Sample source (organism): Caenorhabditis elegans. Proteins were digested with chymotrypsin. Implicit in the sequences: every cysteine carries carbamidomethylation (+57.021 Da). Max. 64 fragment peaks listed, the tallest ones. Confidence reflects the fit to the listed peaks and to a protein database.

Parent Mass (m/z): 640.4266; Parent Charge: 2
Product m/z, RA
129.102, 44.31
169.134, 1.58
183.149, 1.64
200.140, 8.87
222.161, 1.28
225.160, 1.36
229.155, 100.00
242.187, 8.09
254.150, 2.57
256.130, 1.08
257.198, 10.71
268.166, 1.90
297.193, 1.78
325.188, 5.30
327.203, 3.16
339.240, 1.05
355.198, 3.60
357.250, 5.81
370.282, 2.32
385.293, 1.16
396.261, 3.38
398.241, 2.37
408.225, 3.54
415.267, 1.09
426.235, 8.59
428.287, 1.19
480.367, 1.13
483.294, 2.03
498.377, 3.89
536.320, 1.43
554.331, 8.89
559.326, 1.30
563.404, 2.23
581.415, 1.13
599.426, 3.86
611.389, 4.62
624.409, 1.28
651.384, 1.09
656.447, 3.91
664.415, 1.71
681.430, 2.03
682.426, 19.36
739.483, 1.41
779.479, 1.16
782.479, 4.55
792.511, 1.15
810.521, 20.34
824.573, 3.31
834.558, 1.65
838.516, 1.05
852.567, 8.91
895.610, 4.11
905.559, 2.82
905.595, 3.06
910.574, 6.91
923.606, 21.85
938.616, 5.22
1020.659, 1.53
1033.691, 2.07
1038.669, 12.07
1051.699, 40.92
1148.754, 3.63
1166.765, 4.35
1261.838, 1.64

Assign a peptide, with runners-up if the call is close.
LKKKTGPVAKPL
Conf.: high, 99%

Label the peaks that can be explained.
{"AK internal": 200.140, "b2-NH3": 225.160, "y2": 229.155, "b2": 242.187, "GPV internal": 254.150, "TGP internal": 256.130, "KK internal": 257.198, "PVA internal": 268.166, "AKP internal": 297.193, "GPVA internal": 325.188, "y3-H2O": 339.240, "TGPV internal": 355.198, "y3": 357.250, "b3": 370.282, "KKK internal": 385.293, "PVAK internal": 396.261, "KKTG internal": 415.267, "y4": 428.287, "b4-H2O": 480.367, "b4": 498.377, "b5-H2O": 581.415, "b5": 599.426, "y6": 624.409, "b6": 656.447, "y7": 681.430, "y8": 782.479, "a8": 824.573, "b8-H2O": 834.558, "b8": 852.567, "a9": 895.610, "b9-H2O": 905.595, "y9": 910.574, "b9": 923.606, "y10-H2O": 1020.659, "b10-H2O": 1033.691, "y10": 1038.669, "b10": 1051.699, "b11": 1148.754, "y11": 1166.765}

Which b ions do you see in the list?
b2, b3, b4, b5, b6, b8, b9, b10 and b11.